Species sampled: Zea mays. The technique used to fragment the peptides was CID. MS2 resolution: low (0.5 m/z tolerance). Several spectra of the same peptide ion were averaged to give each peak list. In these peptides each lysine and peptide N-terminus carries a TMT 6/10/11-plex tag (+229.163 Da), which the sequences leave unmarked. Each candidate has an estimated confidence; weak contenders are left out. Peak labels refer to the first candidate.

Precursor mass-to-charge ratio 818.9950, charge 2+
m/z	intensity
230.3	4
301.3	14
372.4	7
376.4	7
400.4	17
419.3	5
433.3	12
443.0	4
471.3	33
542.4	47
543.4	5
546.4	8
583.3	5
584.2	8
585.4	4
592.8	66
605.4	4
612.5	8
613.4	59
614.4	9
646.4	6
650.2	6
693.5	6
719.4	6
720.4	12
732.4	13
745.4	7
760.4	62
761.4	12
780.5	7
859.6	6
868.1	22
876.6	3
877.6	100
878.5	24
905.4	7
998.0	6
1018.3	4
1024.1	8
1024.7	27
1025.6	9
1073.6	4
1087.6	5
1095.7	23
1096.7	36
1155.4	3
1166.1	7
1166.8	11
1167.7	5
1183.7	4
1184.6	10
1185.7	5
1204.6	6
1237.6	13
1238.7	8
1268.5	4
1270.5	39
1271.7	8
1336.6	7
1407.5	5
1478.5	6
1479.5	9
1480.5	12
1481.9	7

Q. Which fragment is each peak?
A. 301.3 [b(1)] | 372.4 [a(2)] | 376.4 [y(1)] | 400.4 [b(2)] | 433.3 [y(2)] | 471.3 [b(3)] | 542.4 [b(4)] | 543.4 [b(4) isotope] | 546.4 [y(3)] | 584.2 [y(9)++] | 613.4 [b(5)] | 614.4 [b(5) isotope] | 693.5 [y(4)] | 760.4 [b(6)] | 761.4 [b(6) isotope] | 780.5 [y(5)] | 859.6 [y(6)-H2O] | 877.6 [y(6)] | 878.5 [y(6) isotope] | 1024.7 [y(7)] | 1025.6 [y(7) isotope] | 1073.6 [b(9)-H2O] | 1095.7 [y(8)] | 1166.8 [y(9)] | 1167.7 [y(9) isotope] | 1237.6 [y(10)] | 1238.7 [y(10) isotope]

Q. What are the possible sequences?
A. {"AVAAAFPSFLGK": "99%"}